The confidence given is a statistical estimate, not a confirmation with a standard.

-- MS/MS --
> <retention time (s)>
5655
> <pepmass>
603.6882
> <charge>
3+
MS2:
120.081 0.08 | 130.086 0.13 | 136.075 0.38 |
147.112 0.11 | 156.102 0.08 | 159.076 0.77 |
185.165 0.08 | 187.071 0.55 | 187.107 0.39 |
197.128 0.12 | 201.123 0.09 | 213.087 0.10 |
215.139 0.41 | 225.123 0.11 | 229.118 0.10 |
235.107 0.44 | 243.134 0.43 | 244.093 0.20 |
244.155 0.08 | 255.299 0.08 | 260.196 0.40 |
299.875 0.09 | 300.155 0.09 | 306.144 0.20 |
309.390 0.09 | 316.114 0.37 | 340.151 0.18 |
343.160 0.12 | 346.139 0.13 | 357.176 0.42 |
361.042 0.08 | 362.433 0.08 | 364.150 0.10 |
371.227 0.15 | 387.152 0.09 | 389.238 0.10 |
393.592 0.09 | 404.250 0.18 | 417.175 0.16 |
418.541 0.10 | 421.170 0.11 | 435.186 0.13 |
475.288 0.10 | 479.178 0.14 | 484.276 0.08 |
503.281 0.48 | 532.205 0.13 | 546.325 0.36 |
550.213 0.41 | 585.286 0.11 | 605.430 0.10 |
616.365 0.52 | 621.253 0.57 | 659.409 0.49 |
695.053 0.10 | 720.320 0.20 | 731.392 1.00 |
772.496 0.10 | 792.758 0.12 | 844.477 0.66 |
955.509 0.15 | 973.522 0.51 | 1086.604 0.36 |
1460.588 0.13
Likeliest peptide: LEGTNAPLGLALLAASGLK
Confidence in the match: secure
Mods: none
Calculated monoisotopic mass: 1808.0407 Da
Precursor error: +1.1 ppm
Matched intensity: 19%
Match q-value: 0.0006
Protein: Succinate--CoA ligase [ADP-forming] subunit beta (sucC, A0A2K8U246)
Position in protein: 349-367
Protein's organism: Candidatus Thiodictyon
Precursor neutral mass: 1808.043 Da
Identified fragments:
130.09,y1-NH3
147.11,y1
215.14,a2
225.12,b2-H2O
243.13,b2
260.20,y2
300.16,b3
404.25,y4
475.29,y5
546.33,y6
659.41,y7
772.50,y8
Probably co-isolated: DAEYAAVIEIDLNELK/3 at m/z 602.65, with b2 187.07, b3 316.11, y3 389.24, b4 479.18, y4 503.28, b5 550.21, y5 616.37, b6 621.25, b7 720.32, y6 731.39, y7 844.48, y8 973.52, y9 1086.60

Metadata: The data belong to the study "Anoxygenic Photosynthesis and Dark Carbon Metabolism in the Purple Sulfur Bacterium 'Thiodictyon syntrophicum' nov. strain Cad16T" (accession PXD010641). The sample under study is from Candidatus Thiodictyon syntrophicum str. Cad16. Conditions of this sample: strain: Cad16T; genome: GCA_002813775.1; material: cells from in situ dialysis bag culture; medium: autotrophic Pfennig's medium II; setting: Lake Cadagno chemocline, in situ. The digest was prepared with trypsin. Instrument and fragmentation method: Q Exactive, HCD.